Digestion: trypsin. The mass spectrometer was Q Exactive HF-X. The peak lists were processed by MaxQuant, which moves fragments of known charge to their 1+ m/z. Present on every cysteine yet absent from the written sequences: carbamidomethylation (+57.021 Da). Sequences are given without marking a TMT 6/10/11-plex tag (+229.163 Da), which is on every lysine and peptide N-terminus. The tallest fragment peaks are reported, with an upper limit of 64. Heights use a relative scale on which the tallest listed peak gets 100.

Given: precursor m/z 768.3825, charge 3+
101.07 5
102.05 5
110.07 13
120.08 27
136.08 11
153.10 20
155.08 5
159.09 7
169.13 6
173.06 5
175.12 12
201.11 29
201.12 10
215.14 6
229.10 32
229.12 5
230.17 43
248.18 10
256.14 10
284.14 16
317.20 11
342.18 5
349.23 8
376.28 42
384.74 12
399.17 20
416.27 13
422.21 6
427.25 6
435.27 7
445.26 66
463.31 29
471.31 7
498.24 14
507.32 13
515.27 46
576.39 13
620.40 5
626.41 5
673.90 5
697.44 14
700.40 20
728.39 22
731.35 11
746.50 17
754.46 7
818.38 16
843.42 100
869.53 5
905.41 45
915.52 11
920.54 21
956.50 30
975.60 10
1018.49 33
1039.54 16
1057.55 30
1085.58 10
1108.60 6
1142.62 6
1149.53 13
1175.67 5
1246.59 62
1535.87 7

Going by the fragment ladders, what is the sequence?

Neutral mass 2302.126 Da (precursor m/z 768.3825, 3+).

y series, C-terminal end first, starting from the mass of water plus a proton (19.018):
y1 175.12: +156.10 = R
y ion 515.27: +340.15 = an unread stretch
y ion 731.35: +216.08 = a gap consistent with D + T, or E + S
y ion 818.38: +87.03 = S
y ion 905.41: +87.03 = S
y ion 1018.49: +113.08 = L/I
y ion 1149.53: +131.04 = M
y ion 1246.59: +97.06 = P
From the last y ion up to MH+: 1056.54 = an unread stretch

b fragments, read from the N-terminus, starting with one proton (1.007):
b1 317.20: +316.19 = S with the terminal +229.16
b2 445.26: +128.06 = Q
b4 728.39: +283.13 = a gap consistent with P + W
b5 843.42: +115.03 = D
b6 956.50: +113.08 = L/I
b7 1057.55: +101.05 = T

Reading, N- to C-terminus: SQ[283.13]DLTPMLSS[216.08][340.15]R (unresolved stretches are given as masses). L is written for L/I.

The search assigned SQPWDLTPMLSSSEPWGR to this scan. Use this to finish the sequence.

- PW: calculated 283.132, observed 283.13
- SE: calculated 216.075, observed 216.08
- PWG: calculated 340.154, observed 340.15
Peptide mass: 2302.126 Da (calculated).

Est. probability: 99%
Identified fragments: [(175.12, "y1"), (515.27, "y4"), (731.35, "y6"), (818.38, "y7"), (905.41, "y8"), (1018.49, "y9"), (1149.53, "y10"), (1246.59, "y11"), (317.20, "b1"), (445.26, "b2"), (728.39, "b4"), (843.42, "b5"), (956.50, "b6"), (1057.55, "b7"), (498.24, "y4-NH3"), (427.25, "b2-H2O"), (1039.54, "b7-H2O"), (700.40, "a4"), (201.11, "PM-CO internal"), (201.12, "LS internal"), (215.14, "LT internal"), (229.10, "PM internal"), (229.12, "DL internal"), (256.14, "PW-CO internal"), (284.14, "PW internal"), (342.18, "PML internal"), (399.17, "PWD internal"), (101.07, "imm(Q)"), (102.05, "imm(E)"), (159.09, "imm(W)"), (230.17, "tag ion")]